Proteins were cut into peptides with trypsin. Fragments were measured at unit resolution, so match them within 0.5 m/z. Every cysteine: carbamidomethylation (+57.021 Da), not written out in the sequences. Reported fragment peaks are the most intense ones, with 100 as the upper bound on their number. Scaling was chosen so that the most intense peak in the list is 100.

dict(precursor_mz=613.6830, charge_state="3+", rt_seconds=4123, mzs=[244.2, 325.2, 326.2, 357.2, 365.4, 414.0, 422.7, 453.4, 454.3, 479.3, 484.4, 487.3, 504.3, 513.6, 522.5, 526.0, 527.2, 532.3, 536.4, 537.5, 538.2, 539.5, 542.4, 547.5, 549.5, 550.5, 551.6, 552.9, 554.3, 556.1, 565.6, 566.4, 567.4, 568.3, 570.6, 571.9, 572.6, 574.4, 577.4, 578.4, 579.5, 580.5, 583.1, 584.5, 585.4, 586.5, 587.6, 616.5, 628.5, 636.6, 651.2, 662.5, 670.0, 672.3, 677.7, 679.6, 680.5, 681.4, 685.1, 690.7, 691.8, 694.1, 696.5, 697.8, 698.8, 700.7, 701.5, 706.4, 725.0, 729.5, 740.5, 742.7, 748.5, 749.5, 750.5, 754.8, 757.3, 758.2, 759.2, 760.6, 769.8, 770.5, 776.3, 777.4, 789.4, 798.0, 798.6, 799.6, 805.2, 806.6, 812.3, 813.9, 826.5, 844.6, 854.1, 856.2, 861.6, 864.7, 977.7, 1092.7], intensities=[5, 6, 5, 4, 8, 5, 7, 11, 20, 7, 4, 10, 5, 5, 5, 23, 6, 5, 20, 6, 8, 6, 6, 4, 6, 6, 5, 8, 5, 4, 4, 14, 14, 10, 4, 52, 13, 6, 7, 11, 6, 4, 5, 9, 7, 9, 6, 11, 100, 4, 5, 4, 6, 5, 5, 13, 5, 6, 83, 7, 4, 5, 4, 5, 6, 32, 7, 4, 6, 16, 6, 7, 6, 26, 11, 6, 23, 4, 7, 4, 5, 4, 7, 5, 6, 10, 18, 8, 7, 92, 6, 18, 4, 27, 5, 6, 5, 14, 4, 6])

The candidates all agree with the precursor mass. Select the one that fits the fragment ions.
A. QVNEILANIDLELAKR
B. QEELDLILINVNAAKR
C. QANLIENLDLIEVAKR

Answer: A

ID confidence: near certain
Explained peaks: y4 (487.3), y5 (616.5), y6 (729.5), y7 (844.6), y9^2 (536.4), y10^2 (571.9), y11^2 (628.5), y12^2 (685.1), y13^2 (749.5), y14^2 (806.6), y14^3 (538.2), b5 (584.5), b4-H2O (453.4), b4-NH3 (454.3), b5-H2O (566.4), b5-NH3 (567.4), b6-H2O (679.6)